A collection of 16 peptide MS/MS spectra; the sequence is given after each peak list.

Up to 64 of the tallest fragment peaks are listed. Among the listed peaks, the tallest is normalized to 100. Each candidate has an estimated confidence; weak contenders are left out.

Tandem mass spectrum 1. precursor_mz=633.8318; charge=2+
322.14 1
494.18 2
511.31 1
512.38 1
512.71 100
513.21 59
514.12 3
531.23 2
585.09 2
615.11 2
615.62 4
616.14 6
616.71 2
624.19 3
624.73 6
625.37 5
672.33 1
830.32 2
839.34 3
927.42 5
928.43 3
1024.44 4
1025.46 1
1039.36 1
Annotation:
531.23  y5
927.42  y9
1024.44  y10
512.71  y10++
322.14  b3-H2O
624.73  parent-H2O++
928.43  y9 iso1
1025.46  y10 iso1
First choice: ELPPPSDPSSIK (probable)
From protein: Serine/threonine-protein kinase KIN28 (KIN28, P06242); Taxon: Saccharomyces cerevisiae; Order not shown by the fragments: E1-L2, P4-D7, P8-K12

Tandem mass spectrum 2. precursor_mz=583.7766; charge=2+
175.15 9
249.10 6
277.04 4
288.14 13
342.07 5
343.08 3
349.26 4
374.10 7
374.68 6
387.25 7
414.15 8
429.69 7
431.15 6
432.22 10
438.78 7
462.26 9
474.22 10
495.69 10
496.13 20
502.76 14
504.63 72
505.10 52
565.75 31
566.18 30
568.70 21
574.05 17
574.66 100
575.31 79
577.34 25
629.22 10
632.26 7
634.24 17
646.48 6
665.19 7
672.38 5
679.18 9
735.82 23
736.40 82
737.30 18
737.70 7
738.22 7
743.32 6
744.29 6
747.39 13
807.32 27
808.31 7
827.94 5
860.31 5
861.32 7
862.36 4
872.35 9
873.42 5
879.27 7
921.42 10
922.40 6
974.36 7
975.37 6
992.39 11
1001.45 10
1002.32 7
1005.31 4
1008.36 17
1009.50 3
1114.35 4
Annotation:
175.15  y1
288.14  y2
387.25  y3
474.22  y4
736.40  y6
807.32  y7
921.42  y8
1008.36  y9
504.63  y9++
431.15  b5
879.27  b9
992.39  b10
495.69  y9-H2O++
342.07  b4-H2O
414.15  b5-NH3
861.32  b9-H2O
974.36  b10-H2O
665.19  a7
574.66  parent-H2O++
737.30  y6 iso1
808.31  y7 iso1
922.40  y8 iso1
1009.50  y9 iso1
First choice: SASNAM[Oxidation]DSVLR (confident)
From protein: General transcription and DNA repair factor IIH subunit TFB2 (TFB2, Q02939); Taxon: Saccharomyces cerevisiae; Order not shown by the fragments: S1-A2, M6-D7

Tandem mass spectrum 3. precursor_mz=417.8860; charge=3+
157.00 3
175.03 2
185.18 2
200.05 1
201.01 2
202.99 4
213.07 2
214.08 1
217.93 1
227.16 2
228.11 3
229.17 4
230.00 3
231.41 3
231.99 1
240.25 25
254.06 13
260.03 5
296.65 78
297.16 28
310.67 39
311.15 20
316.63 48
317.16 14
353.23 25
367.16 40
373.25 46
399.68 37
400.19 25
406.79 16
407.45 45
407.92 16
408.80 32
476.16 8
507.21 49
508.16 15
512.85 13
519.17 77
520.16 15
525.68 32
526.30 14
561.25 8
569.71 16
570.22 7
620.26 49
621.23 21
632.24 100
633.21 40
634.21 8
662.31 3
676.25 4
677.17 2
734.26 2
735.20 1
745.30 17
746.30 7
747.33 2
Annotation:
632.24  y6
316.63  y6++
525.68  y10++
620.26  b6
310.67  b6++
228.11  y2-H2O
229.17  y2-NH3
367.16  y7++ or b7++
519.17  y5 or b5
621.23  b6 iso1
633.21  y6 iso1
First choice: SNSMVTLGCLVK (probable)

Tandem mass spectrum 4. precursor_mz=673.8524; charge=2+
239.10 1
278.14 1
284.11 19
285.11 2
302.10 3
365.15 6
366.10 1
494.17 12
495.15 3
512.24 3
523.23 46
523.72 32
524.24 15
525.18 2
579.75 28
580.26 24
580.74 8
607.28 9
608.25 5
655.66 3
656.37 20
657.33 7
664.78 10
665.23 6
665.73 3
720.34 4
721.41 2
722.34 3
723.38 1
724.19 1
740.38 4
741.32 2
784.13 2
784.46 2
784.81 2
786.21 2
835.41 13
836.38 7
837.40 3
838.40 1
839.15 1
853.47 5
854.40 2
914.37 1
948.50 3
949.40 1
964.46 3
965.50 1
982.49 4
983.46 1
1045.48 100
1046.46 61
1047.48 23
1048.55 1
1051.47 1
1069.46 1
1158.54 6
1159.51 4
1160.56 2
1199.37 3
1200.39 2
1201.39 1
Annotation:
278.14  y2
365.15  y3
494.17  y4
607.28  y5
720.34  y6
835.41  y7
948.50  y8
1045.48  y9
523.23  y9++
1158.54  y10
579.75  y10++
302.10  b3
512.24  b5
740.38  b7
853.47  b8
982.49  b9
284.11  b3-H2O
722.34  b7-H2O
964.46  b9-H2O
664.78  parent-H2O++
366.10  y3 iso1
495.15  y4 iso1
608.25  y5 iso1
721.41  y6 iso1
723.38  b7-H2O iso1
741.32  b7 iso1
836.38  y7 iso1
854.40  b8 iso1
949.40  y8 iso1
965.50  b9-H2O iso1
983.46  b9 iso1
1046.46  y9 iso1
1159.51  y10 iso1
First choice: STLPIDLLESCR (probable)
From protein: General transcription and DNA repair factor IIH subunit TFB1 (TFB1, P32776); Taxon: Saccharomyces cerevisiae

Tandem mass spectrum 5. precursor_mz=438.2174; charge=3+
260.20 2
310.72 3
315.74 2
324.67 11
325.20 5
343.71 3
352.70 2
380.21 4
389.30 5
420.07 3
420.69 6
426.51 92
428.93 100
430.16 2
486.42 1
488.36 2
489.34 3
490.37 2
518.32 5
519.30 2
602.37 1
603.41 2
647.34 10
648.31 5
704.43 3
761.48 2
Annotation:
518.32  y4
647.34  y5
324.67  y5++ or b6-H2O++
519.30  y4 iso1
First choice: EAHNLTEEEIK (probable)
From protein: Cyclin CCL1 (CCL1, P37366); Taxon: Saccharomyces cerevisiae; Order not shown by the fragments: E1-T6, E8-K11

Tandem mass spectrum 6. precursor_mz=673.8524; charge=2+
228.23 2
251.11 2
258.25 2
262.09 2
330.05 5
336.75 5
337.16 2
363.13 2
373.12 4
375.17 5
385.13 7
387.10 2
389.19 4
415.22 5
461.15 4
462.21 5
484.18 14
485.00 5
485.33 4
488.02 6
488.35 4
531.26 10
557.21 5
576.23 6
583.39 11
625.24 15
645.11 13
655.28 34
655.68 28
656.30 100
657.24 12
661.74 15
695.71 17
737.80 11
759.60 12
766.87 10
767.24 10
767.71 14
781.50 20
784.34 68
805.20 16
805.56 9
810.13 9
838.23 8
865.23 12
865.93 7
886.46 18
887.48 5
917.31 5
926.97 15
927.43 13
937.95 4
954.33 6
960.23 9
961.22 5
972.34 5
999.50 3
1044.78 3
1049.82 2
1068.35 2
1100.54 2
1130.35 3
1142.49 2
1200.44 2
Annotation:
262.09  y2
375.17  y3
531.26  y5
886.46  y8
999.50  y9
461.15  b4
972.34  b9
330.05  b3-H2O
557.21  b5-H2O
954.33  b9-H2O
887.48  y8 iso1
First choice: ESMINLQGVIDK (probable)
From protein: GPN-loop GTPase 2 (GPN2, Q08726); Taxon: Saccharomyces cerevisiae; Order not shown by the fragments: E1-M3, N5-Q7, G8-V9, D11-K12

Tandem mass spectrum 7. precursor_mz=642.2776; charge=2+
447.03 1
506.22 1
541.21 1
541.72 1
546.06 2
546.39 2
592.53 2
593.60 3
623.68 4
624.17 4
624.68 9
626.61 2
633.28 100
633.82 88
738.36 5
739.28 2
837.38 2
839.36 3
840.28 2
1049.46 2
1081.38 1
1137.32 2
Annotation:
506.22  y4
738.36  y6
447.03  b4
546.06  b5
1137.32  b10
633.28  parent-H2O++
739.28  y6 iso1
First choice: DSDEVTMDMIK (confident)
From protein: DNA repair protein RAD2 (RAD2, P07276); Taxon: Saccharomyces cerevisiae; Order not shown by the fragments: D1-E4, T6-M7, D8-I10

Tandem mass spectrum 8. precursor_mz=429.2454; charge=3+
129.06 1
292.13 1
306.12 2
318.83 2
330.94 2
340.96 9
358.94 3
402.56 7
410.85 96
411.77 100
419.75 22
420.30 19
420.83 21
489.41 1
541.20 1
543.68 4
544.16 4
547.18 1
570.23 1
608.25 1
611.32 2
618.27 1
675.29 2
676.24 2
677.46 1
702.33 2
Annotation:
547.18  y5
618.27  y6
675.29  y7
543.68  y11++
611.32  b6
306.12  b6++
First choice: AKKPSVGANNTAK (probable)
From protein: Pumilio homology domain family member 4 (PUF4, P25339); Taxon: Saccharomyces cerevisiae; Order not shown by the fragments: A1-K2, K3-V6, N9-K13

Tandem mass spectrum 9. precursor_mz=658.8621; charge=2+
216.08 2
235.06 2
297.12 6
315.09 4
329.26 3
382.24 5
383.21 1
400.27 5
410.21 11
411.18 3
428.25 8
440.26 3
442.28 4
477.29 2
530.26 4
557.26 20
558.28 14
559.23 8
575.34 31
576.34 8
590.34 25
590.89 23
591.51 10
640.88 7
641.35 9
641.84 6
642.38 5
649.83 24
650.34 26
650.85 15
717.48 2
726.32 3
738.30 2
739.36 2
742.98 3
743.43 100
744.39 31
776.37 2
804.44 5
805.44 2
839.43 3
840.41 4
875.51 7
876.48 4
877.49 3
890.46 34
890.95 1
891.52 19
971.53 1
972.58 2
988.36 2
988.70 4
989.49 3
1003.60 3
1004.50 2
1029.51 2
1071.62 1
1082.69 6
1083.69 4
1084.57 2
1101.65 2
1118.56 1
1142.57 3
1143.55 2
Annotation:
804.44  y7
875.51  y8
988.70  y9
1101.65  y10
216.08  b2
329.26  b3
442.28  b4
1029.51  b10
1142.57  b11
649.83  parent-H2O++
805.44  y7 iso1
876.48  y8 iso1
1143.55  b11 iso1
First choice: SQIIASTQEAIR (probable)
From protein: Flavin adenine dinucleotide synthase (FAD1, P38913); Taxon: Saccharomyces cerevisiae; Order not shown by the fragments: S1-Q2, S6-A10

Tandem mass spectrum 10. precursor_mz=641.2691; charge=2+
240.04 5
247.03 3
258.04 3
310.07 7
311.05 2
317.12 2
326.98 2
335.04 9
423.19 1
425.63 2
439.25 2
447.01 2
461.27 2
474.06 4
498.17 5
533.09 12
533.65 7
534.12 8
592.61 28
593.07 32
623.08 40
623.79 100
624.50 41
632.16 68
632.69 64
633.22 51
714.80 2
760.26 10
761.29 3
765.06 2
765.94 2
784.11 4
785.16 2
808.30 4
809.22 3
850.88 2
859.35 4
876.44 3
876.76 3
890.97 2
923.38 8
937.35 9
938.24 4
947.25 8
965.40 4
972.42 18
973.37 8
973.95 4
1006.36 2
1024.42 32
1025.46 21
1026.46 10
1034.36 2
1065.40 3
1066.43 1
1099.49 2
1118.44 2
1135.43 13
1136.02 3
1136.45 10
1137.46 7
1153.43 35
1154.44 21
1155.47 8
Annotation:
335.04  y3
498.17  y4
808.30  y6
937.35  y7
1065.40  y8
533.09  y8++
474.06  b4
784.11  b6
947.25  b7
1034.36  b8
1135.43  b9
1006.36  a8
632.16  parent-H2O++
785.16  b6 iso1
938.24  y7 iso1
1066.43  y8 iso1
First choice: DTQEM[Oxidation]YYSTK (confident)
From protein: General transcription and DNA repair factor IIH helicase/translocase subunit XPB/SSL2 (SSL2, Q00578); Taxon: Saccharomyces cerevisiae; Order not shown by the fragments: D1-T2, M5-Y6

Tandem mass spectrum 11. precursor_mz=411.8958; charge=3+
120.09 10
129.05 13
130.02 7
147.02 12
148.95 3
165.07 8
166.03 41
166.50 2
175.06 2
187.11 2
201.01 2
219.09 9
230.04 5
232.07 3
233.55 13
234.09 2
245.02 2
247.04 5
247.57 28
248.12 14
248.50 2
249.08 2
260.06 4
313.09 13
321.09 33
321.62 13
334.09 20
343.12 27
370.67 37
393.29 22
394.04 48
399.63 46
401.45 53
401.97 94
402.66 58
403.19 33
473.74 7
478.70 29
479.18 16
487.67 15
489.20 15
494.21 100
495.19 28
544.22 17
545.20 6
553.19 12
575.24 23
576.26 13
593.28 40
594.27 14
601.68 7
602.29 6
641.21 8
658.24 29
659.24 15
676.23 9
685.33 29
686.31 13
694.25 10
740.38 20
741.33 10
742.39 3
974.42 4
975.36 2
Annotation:
147.02  y1
260.06  y2
593.28  y5
641.21  b5
321.09  b5++
974.42  b8
487.67  b8++
544.22  b9++
478.70  b8-H2O++
129.05  a1 or y1-H2O
370.67  y6++ or b6++
494.21  y4 or b4
740.38  y6 or b6
120.09  Imm-F
594.27  y5 iso1
975.36  b8 iso1
First choice: RAEHFVSFLK (confident)
From protein: General transcription and DNA repair factor IIH helicase subunit XPD/RAD3 (RAD3, P06839); Taxon: Saccharomyces cerevisiae; Order not shown by the fragments: R1-F5, V6-F8

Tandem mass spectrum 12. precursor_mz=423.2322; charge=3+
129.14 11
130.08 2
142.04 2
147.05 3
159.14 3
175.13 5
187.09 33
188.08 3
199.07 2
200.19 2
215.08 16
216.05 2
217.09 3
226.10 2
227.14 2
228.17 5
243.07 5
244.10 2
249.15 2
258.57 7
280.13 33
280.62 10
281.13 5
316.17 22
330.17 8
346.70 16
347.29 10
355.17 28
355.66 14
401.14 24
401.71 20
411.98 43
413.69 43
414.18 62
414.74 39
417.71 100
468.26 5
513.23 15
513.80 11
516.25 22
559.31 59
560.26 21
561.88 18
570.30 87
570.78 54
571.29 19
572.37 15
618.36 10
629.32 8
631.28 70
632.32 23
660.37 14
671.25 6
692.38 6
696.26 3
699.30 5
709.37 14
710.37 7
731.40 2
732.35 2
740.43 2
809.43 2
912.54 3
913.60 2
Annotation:
147.05  y1
559.31  y5
280.13  y5++
696.26  y6
809.43  y7
912.54  y8
513.23  y9++
570.30  y10++
243.07  b2
709.37  b6
355.17  b6++
468.26  b8++
129.14  y1-H2O
217.09  y2-NH3
316.17  y3-NH3
226.10  b2-NH3
692.38  b6-NH3
215.08  a2
560.26  y5 iso1
710.37  b6 iso1
913.60  y8 iso1
First choice: KNLCLHPEVSK (probable)
From protein: General transcription and DNA repair factor IIH helicase subunit XPD/RAD3 (RAD3, P06839); Taxon: Saccharomyces cerevisiae

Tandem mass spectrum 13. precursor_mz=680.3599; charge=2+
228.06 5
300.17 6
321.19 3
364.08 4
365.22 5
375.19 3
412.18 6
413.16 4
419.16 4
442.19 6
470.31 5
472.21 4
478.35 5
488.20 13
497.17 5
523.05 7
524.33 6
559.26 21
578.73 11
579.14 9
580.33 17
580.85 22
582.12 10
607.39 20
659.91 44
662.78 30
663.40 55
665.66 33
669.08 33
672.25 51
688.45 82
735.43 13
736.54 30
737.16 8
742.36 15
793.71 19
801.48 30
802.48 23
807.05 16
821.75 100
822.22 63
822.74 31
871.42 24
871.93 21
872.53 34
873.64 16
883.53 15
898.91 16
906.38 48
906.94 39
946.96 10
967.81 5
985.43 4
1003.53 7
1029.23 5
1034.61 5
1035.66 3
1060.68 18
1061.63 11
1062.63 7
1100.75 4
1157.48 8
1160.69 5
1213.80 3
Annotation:
375.19  y3
688.45  y6
801.48  y7
872.53  y8
1003.53  y9
1060.68  y10
580.33  y11++
300.17  b3
559.26  b6
488.20  b5 or y4
873.64  y8 iso1
1061.63  y10 iso1
First choice: AEVGMALPCLTVR (probable)
From protein: Protein SSD1 (SSD1, P24276); Taxon: Saccharomyces cerevisiae

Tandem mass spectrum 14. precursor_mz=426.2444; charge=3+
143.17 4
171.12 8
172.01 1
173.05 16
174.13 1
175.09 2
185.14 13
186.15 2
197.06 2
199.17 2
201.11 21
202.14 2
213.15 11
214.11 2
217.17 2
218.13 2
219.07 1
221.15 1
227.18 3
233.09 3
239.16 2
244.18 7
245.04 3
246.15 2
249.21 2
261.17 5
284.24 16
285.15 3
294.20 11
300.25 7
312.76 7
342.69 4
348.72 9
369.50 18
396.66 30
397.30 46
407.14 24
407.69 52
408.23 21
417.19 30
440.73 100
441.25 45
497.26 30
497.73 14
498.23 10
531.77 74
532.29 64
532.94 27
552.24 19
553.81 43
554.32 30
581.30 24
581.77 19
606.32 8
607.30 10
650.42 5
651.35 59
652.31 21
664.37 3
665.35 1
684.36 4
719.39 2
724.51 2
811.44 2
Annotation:
684.36  y6
342.69  y6++
440.73  y8++
497.26  y9++
553.81  y10++
407.69  y11+++
171.12  b2
284.24  b3
397.30  b4
552.24  b11++
143.17  a2
294.20  y5++ or y8+++
First choice: GLLLPVPAHCTR (probable)
From protein: General transcription and DNA repair factor IIH subunit SSL1 (SSL1, Q04673); Taxon: Saccharomyces cerevisiae

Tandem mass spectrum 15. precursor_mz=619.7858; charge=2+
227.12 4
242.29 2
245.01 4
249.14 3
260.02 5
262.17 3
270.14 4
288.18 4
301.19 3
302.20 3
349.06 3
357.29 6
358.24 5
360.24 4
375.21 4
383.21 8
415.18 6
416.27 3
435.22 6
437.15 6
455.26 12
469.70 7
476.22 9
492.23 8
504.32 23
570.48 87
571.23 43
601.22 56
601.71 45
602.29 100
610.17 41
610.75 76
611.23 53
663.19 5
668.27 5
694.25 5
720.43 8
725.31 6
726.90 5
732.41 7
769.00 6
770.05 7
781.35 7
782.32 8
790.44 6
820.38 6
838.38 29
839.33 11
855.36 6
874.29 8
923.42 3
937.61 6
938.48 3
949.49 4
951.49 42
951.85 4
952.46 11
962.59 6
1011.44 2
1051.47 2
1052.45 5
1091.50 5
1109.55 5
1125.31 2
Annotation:
262.17  y2
349.06  y3
694.25  y6
781.35  y7
838.38  y8
951.49  y9
476.22  y9++
1052.45  y10
288.18  b2
820.38  y8-H2O
270.14  b2-H2O
383.21  b3-H2O
260.02  a2
949.49  a9
610.75  parent-H2O++
839.33  y8 iso1
First choice: WTIGSDTESSR (confident)
From protein: Putative ATP-dependent RNA helicase ECM32 (ECM32, P32644); Taxon: Saccharomyces cerevisiae; Order not shown by the fragments: D6-E8, S10-R11

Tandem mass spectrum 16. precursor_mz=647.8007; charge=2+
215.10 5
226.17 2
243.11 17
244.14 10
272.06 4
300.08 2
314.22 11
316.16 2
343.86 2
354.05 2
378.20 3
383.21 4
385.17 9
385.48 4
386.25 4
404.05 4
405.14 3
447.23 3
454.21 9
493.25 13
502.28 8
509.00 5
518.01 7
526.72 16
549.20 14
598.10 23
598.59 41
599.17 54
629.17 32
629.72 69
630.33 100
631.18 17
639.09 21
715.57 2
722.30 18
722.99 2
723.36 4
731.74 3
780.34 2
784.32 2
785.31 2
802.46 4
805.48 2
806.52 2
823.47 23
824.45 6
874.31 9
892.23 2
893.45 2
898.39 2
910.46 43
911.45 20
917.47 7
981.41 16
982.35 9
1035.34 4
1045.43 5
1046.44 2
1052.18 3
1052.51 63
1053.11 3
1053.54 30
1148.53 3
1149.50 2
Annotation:
378.20  y3
493.25  y4
722.30  y6
823.47  y7
910.46  y8
981.41  y9
1052.51  y10
526.72  y10++
243.11  b2
314.22  b3
385.17  b4
802.46  b8
917.47  b9
1045.43  b10
1148.53  b11
1035.34  y10-NH3
454.21  b5-H2O
784.32  b8-H2O
215.10  a2
639.09  parent-H2O++
824.45  y7 iso1
911.45  y8 iso1
982.35  y9 iso1
1046.44  b10 iso1
1149.50  b11 iso1
First choice: IEAASTTQDQCK (probable)
From protein: DNA-directed RNA polymerases I, II, and III subunit RPABC3 (RPB8, P20436); Taxon: Saccharomyces cerevisiae

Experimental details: The sample was obtained from Saccharomyces cerevisiae. The peptides result from digestion with trypsin. Instrument used: Orbitrap Eclipse. Fragments were measured at unit resolution, so match them within 0.5 m/z.